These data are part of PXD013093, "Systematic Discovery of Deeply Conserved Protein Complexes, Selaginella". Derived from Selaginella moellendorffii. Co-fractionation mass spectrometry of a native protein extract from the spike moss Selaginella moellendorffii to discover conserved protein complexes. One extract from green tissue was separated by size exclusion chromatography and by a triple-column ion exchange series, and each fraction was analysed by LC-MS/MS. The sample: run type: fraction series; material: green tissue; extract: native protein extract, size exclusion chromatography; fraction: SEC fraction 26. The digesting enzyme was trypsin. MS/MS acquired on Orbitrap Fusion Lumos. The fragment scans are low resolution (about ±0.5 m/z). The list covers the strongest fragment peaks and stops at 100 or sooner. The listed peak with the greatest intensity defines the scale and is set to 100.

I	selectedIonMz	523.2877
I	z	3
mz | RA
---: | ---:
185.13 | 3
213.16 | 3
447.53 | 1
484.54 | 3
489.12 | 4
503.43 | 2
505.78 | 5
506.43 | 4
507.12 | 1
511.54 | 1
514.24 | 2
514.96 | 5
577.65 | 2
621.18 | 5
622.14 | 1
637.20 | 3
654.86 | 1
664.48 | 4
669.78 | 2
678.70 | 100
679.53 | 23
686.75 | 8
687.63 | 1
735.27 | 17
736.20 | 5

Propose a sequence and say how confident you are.
VLDSWIHLSQELK, very strong

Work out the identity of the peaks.
185.13 a2, 213.16 b2, 621.18 y10²⁺, 678.70 y11²⁺, 735.27 y12²⁺

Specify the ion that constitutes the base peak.
That peak, m/z 678.70, is y11²⁺: the last 11 residues (DSWIHLSQELK), charge 2+.

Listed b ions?
b2.

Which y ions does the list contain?
y10, y11 and y12.